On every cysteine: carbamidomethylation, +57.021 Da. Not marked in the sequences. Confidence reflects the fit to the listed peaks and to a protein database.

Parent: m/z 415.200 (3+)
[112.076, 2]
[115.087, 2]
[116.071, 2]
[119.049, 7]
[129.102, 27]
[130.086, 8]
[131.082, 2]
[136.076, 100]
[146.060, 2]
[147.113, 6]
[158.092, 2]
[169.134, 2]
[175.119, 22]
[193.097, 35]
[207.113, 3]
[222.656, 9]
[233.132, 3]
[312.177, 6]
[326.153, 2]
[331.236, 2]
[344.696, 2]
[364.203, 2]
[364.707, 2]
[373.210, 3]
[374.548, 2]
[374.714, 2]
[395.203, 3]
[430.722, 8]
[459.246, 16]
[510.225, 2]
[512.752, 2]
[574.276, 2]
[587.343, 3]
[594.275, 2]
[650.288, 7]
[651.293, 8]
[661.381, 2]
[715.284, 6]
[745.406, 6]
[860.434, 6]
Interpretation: GYYN[Deamidated]GTKFHR
Confidence: very strong, 99%
Mods: deamidation on N4
Elemental formula: C57H78N16O16
Cleavages seen: 7 of 9
Protein's organism: Homo sapiens
Order taken from the database: G1-Y3
Peaks accounted for:
[112.076, 2] unassigned
[115.087, 2] unassigned
[116.071, 2] unassigned
[119.049, 7] unassigned
[129.102, 27] unassigned
[130.086, 8] unassigned
[131.082, 2] unassigned
[136.076, 100] imm Y
[146.060, 2] unassigned
[147.113, 6] unassigned
[158.092, 2] y1-NH3
[169.134, 2] unassigned
[175.119, 22] y1
[193.097, 35] a2
[207.113, 3] unassigned
[222.656, 9] unassigned
[233.132, 3] unassigned
[312.177, 6] y2
[326.153, 2] unassigned
[331.236, 2] unassigned
[344.696, 2] y5^2+
[364.203, 2] y6-H2O^2+
[364.707, 2] unassigned
[373.210, 3] y6^2+
[374.548, 2] unassigned
[374.714, 2] unassigned
[395.203, 3] unassigned
[430.722, 8] y7^2+
[459.246, 16] y3
[510.225, 2] unassigned
[512.752, 2] unassigned
[574.276, 2] unassigned
[587.343, 3] y4
[594.275, 2] unassigned
[650.288, 7] unassigned
[651.293, 8] unassigned
[661.381, 2] unassigned
[715.284, 6] unassigned
[745.406, 6] y6
[860.434, 6] y7

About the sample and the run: The analysed material came from Homo sapiens. Sample conditions: material: peripheral blood mononuclear cells; treatment: untreated control; extract: nuclear proteins; method: Q Exactive LC-MS/MS. Enzyme used for proteolysis: trypsin. Peptides were fragmented with HCD.